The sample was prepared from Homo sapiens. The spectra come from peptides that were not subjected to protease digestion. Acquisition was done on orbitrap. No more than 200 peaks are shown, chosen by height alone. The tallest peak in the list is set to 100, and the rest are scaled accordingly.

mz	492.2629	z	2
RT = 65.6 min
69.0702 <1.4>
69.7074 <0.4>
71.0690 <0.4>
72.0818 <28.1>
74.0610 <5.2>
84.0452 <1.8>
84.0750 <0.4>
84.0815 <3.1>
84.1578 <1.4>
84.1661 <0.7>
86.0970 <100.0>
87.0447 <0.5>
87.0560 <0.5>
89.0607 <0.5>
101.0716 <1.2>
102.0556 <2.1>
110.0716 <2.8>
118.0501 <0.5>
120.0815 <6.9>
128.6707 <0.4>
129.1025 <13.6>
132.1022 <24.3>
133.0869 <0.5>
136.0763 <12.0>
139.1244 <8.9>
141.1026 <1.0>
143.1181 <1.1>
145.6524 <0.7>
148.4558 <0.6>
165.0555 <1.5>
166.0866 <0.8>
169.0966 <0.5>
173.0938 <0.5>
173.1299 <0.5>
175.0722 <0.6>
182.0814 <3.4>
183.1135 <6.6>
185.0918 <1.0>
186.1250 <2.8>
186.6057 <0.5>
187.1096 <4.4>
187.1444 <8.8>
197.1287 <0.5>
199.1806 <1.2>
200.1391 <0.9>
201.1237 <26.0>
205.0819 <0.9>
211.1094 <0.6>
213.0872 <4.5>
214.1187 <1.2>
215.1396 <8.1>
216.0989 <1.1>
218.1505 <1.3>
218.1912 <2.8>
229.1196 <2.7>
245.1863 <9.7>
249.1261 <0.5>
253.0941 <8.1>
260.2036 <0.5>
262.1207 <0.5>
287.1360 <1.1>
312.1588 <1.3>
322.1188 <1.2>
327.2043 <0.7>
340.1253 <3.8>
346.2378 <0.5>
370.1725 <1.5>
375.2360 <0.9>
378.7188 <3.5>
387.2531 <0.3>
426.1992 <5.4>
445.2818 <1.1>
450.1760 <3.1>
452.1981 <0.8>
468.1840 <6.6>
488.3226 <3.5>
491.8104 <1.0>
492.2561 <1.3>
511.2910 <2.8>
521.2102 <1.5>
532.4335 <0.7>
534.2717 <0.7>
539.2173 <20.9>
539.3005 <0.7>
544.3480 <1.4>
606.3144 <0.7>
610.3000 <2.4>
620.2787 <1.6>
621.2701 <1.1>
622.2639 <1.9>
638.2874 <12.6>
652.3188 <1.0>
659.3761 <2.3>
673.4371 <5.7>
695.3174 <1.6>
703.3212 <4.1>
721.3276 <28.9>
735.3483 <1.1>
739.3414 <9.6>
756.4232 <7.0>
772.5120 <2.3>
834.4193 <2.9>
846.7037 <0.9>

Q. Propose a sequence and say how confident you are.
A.
  DHSQAVTLI (prob. 99%)

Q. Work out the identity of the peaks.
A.
Imm-V 72.0818
Imm-T 74.0610
Imm-Q-NH3 84.0452
Imm-L/I 86.0970
Imm-Q 101.0716
Imm-H 110.0716
y_1 132.1022
internal VT-CO 173.1299
internal VT-H2O 183.1135
internal TL-CO 187.1444
internal TL-H2O 197.1287
internal VT 201.1237
internal TL 215.1396
internal SQ 216.0989
y_2 245.1863
b_2 253.0941
internal SQA 287.1360
b_3-H2O 322.1188
b_3 340.1253
y_3 346.2378
b_7^2+ 370.1725
b_4-H2O 450.1760
b_4 468.1840
b_5-H2O 521.2102
b_5 539.2173
b_6-H2O 620.2787
b_6 638.2874
b_7-H2O 721.3276
b_7 739.3414
b_8-H2O 834.4193

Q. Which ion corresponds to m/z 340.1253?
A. m/z 340.1253 is labelled b_3, which refers to the first 3 residues (DHS), charge 1+.

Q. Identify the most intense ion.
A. m/z: 86.0970 | Ion: Imm-L/I | Description: the immonium ion of leucine or isoleucine